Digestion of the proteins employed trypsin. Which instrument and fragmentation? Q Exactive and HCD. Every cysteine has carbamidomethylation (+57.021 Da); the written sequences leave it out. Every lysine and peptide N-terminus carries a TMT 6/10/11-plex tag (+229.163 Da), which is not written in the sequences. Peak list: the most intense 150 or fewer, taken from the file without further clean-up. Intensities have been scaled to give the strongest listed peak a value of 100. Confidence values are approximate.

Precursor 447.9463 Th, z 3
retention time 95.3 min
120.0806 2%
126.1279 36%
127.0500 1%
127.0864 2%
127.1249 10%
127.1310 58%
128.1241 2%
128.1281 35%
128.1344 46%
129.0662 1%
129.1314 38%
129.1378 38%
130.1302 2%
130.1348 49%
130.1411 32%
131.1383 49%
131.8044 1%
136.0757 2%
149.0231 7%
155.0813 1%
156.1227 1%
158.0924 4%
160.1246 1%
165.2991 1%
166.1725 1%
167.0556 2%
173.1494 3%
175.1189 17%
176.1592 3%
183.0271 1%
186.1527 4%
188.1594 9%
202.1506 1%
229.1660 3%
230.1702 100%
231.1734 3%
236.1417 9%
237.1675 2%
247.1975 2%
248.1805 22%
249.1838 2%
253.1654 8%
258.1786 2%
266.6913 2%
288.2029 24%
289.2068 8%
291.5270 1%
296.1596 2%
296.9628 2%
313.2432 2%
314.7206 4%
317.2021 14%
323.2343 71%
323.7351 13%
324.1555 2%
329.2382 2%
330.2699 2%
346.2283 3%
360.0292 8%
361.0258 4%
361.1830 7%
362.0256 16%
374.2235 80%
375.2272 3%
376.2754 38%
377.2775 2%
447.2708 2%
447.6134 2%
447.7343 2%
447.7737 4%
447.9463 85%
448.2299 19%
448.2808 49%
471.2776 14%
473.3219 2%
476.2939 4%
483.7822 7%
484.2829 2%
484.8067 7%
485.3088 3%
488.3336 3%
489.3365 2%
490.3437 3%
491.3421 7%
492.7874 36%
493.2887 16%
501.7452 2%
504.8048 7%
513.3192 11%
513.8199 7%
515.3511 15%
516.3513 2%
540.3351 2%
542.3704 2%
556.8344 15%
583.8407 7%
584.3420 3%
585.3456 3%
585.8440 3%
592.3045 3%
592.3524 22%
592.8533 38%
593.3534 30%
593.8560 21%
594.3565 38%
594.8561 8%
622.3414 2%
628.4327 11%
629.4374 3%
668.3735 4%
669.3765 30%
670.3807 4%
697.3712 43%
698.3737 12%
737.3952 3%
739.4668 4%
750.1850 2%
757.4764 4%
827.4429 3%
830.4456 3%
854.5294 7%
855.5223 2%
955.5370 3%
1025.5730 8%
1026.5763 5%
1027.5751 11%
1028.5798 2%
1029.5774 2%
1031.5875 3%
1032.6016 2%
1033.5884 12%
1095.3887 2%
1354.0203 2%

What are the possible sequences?
SGPPELRK - 99%

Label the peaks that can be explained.
- 126.1279: tag reporter
- 127.1249: tag reporter
- 127.1310: tag reporter
- 128.1241: tag reporter
- 128.1281: tag reporter
- 128.1344: tag reporter
- 129.1314: tag reporter
- 129.1378: tag reporter
- 130.1302: tag reporter
- 130.1348: tag reporter
- 130.1411: tag reporter
- 131.1383: tag reporter
- 230.1702: cleaved tag
- 231.1734: cleaved tag isotope
- 258.1786: y2-NH3^2
- 266.6913: y2^2
- 314.7206: y3-NH3^2
- 317.2021: b1
- 323.2343: y3^2
- 323.7351: y3^2 isotope
- 324.1555: PPE internal
- 346.2283: a2
- 374.2235: b2
- 375.2272: b2 isotope
- 376.2754: y1
- 377.2775: y1 isotope
- 447.9463: precursor^3
- 448.2808: precursor^3 isotope
- 471.2776: b3
- 476.2939: y6-NH3^2
- 483.7822: b7^2
- 484.2829: b7^2 isotope
- 484.8067: y6^2
- 485.3088: y6^2 isotope
- 504.8048: y7-NH3^2
- 513.3192: y7^2
- 513.8199: y7^2 isotope
- 515.3511: y2-NH3
- 516.3513: y2-NH3 isotope
- 628.4327: y3-NH3
- 629.4374: y3-NH3 isotope
- 669.3765: a5
- 670.3807: a5 isotope
- 697.3712: b5
- 698.3737: b5 isotope
- 757.4764: y4-NH3
- 854.5294: y5-NH3